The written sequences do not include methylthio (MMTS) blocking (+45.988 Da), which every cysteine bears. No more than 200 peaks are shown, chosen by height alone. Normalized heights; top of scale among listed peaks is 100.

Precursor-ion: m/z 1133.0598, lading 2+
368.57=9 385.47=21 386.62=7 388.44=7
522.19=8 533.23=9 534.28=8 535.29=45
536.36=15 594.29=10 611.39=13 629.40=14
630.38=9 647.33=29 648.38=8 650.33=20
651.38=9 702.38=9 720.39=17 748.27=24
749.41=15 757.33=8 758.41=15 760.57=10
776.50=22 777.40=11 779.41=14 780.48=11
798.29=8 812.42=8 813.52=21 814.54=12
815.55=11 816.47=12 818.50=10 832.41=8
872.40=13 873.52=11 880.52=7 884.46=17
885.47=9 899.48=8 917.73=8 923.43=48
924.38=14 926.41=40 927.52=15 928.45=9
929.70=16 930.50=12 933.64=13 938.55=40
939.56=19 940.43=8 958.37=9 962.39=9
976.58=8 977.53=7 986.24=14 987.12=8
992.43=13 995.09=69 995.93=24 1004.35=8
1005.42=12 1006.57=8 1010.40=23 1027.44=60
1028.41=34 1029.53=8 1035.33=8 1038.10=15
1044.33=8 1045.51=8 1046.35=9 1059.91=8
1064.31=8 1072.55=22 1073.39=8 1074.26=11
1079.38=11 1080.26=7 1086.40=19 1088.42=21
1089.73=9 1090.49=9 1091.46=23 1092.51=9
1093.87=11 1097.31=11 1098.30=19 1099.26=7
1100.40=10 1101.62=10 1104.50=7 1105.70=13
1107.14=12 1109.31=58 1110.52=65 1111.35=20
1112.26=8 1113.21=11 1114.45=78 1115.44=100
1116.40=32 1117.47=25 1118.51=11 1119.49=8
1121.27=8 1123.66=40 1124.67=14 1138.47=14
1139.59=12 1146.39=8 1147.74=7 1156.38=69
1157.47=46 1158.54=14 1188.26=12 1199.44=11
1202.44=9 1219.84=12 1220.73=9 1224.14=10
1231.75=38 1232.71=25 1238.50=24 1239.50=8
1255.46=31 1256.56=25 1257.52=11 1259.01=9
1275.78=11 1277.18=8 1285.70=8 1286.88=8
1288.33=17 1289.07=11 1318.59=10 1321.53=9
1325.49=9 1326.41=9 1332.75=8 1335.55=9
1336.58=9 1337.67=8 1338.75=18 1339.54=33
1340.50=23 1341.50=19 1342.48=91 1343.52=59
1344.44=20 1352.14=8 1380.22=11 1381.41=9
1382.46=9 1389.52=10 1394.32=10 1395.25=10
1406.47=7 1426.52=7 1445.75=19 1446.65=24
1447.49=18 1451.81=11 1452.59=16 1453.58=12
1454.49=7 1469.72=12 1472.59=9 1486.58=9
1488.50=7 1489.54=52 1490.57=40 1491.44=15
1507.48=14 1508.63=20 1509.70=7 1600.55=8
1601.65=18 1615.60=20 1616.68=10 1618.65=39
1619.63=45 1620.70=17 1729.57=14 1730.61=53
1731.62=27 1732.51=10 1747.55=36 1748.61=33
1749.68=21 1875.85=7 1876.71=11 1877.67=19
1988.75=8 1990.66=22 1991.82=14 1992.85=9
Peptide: YILKEEFSVETFEDFLQK
Conf.: fairly high, 90%
Modifications: none
Chemical formula: C107H157N21O33
Theoretical neutral mass: 2264.1253 Da
Precursor mass error: -8.9 ppm
Protein match: Protein disulfide-isomerase (BEMITA_LOCUS10188, A0A9P0F4F9)
Residues: 325-342
Organism: Bemisia tabaci
Measured neutral mass: 2264.105 Da
Peak annotations: 535.29 (y4+), 536.36 (y4+ isotope), 647.33 (b5+), 648.38 (b5+ isotope), 650.33 (y5+), 651.38 (y5+ isotope), 748.27 (a6+), 758.41 (b6-H2O+), 779.41 (y6+), 923.43 (b7+), 924.38 (b7+ isotope), 926.41 (y7+), 927.52 (y7+ isotope), 938.55 (y15++), 992.43 (b8-H2O+), 995.09 (y16++), 1010.40 (b8+), 1027.44 (y8+), 1028.41 (y8+ isotope), 1059.91 (b17++), 1091.46 (b9-H2O+), 1092.51 (b9-H2O+ isotope), 1109.31 (b9+), 1123.66 (precursor-H2O++), 1156.38 (y9+), 1157.47 (y9+ isotope), 1238.50 (b10+), 1239.50 (b10+ isotope), 1255.46 (y10+), 1256.56 (y10+ isotope), 1321.53 (b11-H2O+), 1339.54 (b11+), 1340.50 (b11+ isotope), 1342.48 (y11+), 1343.52 (y11+ isotope), 1486.58 (b12+), 1489.54 (y12+), 1490.57 (y12+ isotope), 1615.60 (b13+), 1616.68 (b13+ isotope), 1618.65 (y13+), 1619.63 (y13+ isotope), 1730.61 (b14+), 1731.62 (b14+ isotope), 1747.55 (y14+), 1748.61 (y14+ isotope), 1875.85 (y15+), 1877.67 (b15+), 1988.75 (y16+)

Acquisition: Source organism: Bemisia tabaci. Sample details: material: whole adult insects; medium: cotton seedlings. Enzyme used for proteolysis: trypsin. MS instrument: LTQ Orbitrap Velos. Fragment masses are of low resolution, good to about 0.5 m/z.